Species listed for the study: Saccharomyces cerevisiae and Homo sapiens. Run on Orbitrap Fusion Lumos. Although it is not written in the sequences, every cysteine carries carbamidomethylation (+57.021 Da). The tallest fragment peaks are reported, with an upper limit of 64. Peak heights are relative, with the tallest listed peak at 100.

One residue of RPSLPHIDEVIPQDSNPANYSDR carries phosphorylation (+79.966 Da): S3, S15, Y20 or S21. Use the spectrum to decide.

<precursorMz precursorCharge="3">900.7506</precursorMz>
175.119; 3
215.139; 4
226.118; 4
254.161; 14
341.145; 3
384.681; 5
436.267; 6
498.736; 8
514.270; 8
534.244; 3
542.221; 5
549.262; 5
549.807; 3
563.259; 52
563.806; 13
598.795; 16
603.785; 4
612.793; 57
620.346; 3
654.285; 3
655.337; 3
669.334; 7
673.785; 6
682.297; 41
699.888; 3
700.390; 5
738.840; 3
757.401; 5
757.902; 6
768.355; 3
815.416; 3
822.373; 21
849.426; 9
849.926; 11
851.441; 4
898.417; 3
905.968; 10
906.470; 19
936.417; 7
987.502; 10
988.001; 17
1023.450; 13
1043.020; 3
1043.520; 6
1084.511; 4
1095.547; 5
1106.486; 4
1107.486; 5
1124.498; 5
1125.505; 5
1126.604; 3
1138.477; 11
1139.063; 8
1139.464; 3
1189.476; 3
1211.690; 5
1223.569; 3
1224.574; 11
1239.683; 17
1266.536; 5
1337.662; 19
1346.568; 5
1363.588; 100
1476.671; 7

RPS[Phospho]LPHIDEVIPQDSNPANYSDR, with S3 as the site. S3 fits b9^2 at 563.259, b10^2 at 612.793 and y12 at 1363.588; the alternative, S15, fails to. It is S3, and not Y20, that fits b9^2 at 563.259, b10^2 at 612.793 and y12 at 1363.588. It is S3, and not S21, that fits b9^2 at 563.259, b10^2 at 612.793 and y12 at 1363.588.

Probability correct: 0.99
Peaks accounted for: y1 175.119 | internal-PQ 226.118 | b2 254.161 | internal-PQD 341.145 | b6^2 384.681 | b4-H3PO4 436.267 | b8^2 498.736 | b9-H3PO4^2 514.270 | b4 534.244 | internal-PQDSN 542.221 | b9^2 563.259 | b10-H3PO4^2 563.806 | b10-H2O^2 603.785 | b10^2 612.793 | b11-H3PO4^2 620.346 | y5 654.285 | b11^2 669.334 | y12-NH3^2 673.785 | y12^2 682.297 | y13^2 738.840 | b6 768.355 | y7 822.373 | y8 936.417 | y9 1023.450 | b9 1125.505 | b10-H3PO4 1126.604 | y10 1138.477 | y10 isotope 1139.464 | b10 1224.574 | b11-H3PO4 1239.683 | y11 1266.536 | b11 1337.662 | y12-NH3 1346.568 | y12 1363.588 | y13 1476.671